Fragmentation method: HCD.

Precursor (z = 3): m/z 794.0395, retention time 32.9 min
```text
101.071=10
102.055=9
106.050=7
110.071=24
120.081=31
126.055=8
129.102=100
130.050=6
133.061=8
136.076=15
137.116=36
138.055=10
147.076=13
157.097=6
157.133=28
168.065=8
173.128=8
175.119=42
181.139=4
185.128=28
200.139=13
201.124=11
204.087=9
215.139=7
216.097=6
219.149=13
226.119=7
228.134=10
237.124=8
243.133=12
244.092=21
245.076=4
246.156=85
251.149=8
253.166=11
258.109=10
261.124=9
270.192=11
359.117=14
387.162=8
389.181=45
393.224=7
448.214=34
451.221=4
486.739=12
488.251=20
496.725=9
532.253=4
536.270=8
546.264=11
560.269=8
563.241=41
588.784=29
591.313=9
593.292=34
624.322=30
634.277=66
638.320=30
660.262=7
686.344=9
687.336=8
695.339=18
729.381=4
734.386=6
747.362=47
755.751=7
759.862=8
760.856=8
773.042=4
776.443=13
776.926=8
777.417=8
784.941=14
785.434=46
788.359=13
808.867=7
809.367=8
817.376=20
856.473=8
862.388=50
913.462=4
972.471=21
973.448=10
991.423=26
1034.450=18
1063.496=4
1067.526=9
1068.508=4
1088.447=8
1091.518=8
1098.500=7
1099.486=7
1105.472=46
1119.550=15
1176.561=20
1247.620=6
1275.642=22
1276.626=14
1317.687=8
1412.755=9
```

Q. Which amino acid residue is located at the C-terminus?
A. That is arginine (R).

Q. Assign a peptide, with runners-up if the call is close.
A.
1. LAKGDRSEDFGVNEDLADSDAR [0.99]

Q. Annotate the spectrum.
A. int GV-CO = 129.102; y2 = 246.156; y6 = 634.277; y8 = 862.388; y7 = 747.362; y10 = 1105.472; y1 = 175.119; y5 = 563.241; y4 = 448.214; F immonium = 120.081; b12(2+) = 638.320; b11(2+) = 588.784; b2 = 185.128; a2 = 157.133; y9 = 991.423; b9 = 972.471; int NE = 244.092; b15(2+) = 817.376; b11 = 1176.561; y19(2+) = 1034.450; b13(2+) = 695.339; b10 = 1119.550; int NED = 359.117; int AK = 200.139; parent-NH3(3+) = 788.359; b9(2+) = 486.739; E immonium = 102.055; b15-NH3(2+)+i = 809.367; y10-NH3 = 1088.447; b14(2+) = 759.862; b10(2+) = 560.269; b15-NH3(2+) = 808.867; y20(2+) = 1098.500; y4-NH3(2+) = 216.097; int GV = 157.097; int ED = 245.076

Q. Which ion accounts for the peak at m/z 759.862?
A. The ion at m/z 759.862 is b14(2+), corresponding to the first 14 residues (LAKGDRSEDFGVNE), charge 2+.

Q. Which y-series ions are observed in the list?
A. y1, y2, y4, y5, y6, y7, y8, y9, y10, y19 and y20.

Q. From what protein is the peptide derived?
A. Annexin A1 (ANXA1, P04083), residues 183 to 204.

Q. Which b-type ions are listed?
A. b2, b9, b10, b11, b12, b13, b14 and b15.